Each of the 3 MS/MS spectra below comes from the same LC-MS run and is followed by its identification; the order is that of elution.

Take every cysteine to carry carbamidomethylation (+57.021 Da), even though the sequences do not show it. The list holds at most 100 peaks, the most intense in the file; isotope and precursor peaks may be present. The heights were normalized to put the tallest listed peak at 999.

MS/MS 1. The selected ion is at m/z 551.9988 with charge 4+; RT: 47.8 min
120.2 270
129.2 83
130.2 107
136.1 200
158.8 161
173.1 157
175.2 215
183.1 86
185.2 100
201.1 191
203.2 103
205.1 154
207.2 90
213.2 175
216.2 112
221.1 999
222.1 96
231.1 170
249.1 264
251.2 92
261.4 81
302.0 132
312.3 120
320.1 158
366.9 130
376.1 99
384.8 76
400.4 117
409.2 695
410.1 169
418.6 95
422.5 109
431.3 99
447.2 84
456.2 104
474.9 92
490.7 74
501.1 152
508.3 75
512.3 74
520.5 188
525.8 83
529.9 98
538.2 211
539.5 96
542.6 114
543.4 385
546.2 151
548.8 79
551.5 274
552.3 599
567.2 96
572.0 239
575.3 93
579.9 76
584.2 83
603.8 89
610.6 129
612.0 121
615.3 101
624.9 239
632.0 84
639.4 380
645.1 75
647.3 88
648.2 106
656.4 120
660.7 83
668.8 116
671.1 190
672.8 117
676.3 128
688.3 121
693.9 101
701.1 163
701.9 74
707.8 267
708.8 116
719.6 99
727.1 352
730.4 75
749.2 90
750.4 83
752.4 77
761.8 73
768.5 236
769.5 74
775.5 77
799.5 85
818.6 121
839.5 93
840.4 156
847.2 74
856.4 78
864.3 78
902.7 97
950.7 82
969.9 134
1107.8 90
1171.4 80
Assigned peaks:
221.1: a2
409.2: y3
639.4: y5
120.2: immonium F
249.1: b2
768.5: y6
175.2: y1
538.2: y4
231.1: b2-H2O
410.1: y3 isotope
312.3: y2
719.6: b12++
839.5: y7
384.8: y6++
769.5: y6 isotope
What it could be:
1. TFEDSKIDWDEAETEPHR 99%
Modifications: none; Chemical formula: C95H137N25O36; Share of listed intensity explained: 27%; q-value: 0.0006

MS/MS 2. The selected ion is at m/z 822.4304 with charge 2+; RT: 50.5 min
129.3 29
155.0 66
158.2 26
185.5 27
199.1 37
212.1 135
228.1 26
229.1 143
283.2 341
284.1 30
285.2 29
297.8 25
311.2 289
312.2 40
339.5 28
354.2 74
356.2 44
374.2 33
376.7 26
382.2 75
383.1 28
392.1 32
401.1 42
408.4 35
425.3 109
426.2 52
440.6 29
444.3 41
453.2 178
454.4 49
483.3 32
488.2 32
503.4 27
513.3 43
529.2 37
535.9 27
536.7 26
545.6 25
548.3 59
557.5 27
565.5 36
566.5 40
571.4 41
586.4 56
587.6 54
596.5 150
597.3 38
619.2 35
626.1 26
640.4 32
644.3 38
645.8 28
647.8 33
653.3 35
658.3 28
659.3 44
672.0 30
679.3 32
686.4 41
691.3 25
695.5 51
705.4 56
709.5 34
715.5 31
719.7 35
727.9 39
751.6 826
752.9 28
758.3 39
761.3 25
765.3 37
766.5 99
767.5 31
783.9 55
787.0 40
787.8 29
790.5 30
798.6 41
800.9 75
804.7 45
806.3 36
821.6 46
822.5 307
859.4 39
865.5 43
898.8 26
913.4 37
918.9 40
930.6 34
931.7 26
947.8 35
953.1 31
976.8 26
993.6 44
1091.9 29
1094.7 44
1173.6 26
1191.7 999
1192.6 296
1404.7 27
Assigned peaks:
1191.7: y11
751.6: y15++
1192.6: y11 isotope
453.2: b6
596.5: y11++
212.1: a3
425.3: a6
766.5: y7
354.2: b5
548.3: y5
695.5: y6
454.4: b6 isotope
1094.7: y10
993.6: y9
865.5: y8
444.3: y4-NH3
767.5: y7 isotope
1404.7: y14
1173.6: y11-H2O
158.2: y1-NH3
What it could be:
1. AAPGGVPTQVAFSQASR 99%
Modifications: none; Chemical formula: C71H114N22O23; Share of listed intensity explained: 46%; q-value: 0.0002; Species: Methylorubrum extorquens

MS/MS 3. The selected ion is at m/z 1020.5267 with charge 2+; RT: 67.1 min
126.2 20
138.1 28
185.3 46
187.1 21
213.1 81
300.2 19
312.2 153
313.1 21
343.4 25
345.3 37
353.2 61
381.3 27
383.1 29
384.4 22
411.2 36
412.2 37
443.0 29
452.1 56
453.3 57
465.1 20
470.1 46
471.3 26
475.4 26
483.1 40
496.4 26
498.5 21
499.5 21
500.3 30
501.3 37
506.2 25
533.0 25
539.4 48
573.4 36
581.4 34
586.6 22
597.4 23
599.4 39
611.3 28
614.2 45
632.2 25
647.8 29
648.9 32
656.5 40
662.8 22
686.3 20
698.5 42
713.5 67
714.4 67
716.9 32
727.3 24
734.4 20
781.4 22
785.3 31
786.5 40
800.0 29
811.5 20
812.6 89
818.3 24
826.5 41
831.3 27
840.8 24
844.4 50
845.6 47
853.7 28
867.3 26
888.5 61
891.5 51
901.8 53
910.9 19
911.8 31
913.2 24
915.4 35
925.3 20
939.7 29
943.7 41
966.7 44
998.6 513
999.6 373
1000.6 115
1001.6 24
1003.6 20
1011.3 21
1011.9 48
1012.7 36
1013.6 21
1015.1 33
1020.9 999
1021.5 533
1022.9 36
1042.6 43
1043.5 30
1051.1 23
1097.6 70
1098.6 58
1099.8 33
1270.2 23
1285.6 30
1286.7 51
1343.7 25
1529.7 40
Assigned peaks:
998.6: y10
999.6: y10 isotope
312.2: b3
812.6: b9
213.1: b2
1097.6: y11
1098.6: y11 isotope
844.4: y8
185.3: a2
1042.6: b11
698.5: b7
345.3: y3
1285.6: y13
1043.5: b11 isotope
498.5: b5
What it could be:
1. VLVVSAEGGMVPGPSAEDVAR 99%
Modifications: none; Chemical formula: C87H146N24O30S; Share of listed intensity explained: 27%; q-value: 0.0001; Species: Methylorubrum extorquens

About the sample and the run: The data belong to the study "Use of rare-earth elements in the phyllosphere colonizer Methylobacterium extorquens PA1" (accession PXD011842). The origin of the sample is Methylorubrum extorquens PA1. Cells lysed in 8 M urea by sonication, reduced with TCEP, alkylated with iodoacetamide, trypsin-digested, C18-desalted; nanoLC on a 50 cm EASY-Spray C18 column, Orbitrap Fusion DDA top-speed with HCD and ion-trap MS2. Experimental condition: strain: PA1; material: bacterial cells; setting: in planta (Arabidopsis thaliana phyllosphere). The proteins were cleaved with trypsin. Spectra were recorded on Orbitrap Fusion using HCD fragmentation. Low-resolution MS/MS; allow 0.5 m/z on fragment masses.